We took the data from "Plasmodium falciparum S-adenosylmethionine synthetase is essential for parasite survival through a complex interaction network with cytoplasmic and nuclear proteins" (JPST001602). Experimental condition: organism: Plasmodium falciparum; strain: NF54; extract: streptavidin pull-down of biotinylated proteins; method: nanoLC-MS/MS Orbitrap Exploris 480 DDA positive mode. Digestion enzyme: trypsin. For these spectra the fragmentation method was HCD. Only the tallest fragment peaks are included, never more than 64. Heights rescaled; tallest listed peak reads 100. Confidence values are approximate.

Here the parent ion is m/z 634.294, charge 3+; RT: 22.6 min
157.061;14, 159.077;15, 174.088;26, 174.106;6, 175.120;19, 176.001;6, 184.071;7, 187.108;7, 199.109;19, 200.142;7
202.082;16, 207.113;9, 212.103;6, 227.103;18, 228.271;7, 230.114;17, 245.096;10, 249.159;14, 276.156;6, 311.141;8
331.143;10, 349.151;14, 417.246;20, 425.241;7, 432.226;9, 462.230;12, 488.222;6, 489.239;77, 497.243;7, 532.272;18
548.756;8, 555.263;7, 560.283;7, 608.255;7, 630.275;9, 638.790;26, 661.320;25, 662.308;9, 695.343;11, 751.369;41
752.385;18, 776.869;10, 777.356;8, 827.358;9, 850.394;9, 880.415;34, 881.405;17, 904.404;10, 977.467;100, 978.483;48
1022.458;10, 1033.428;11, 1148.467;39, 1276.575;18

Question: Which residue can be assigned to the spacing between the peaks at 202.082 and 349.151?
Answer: The separation is 147.069, consistent with phenylalanine (F) at residue mass 147.068.

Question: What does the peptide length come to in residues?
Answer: Residue count: 15.

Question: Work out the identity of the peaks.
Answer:
mz,ion
175.120,y1 +R
417.246,y3 +IE
532.272,y4 +D
661.320,y5 +E
904.404,y7 +NE
1033.428,y8 +E
1148.467,y9 +D
1276.575,y10 +K
638.790,y10++
776.869,y12++ +YI
850.394,y13++ +F
202.082,b2 +NS
349.151,b3 +F
630.275,y10-NH3++
184.071,b2-H2O
331.143,b3-H2O
174.088,a2

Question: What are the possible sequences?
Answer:
- NSFYIKDENEEDIER	almost certain, 99%

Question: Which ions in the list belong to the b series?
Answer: b2 and b3.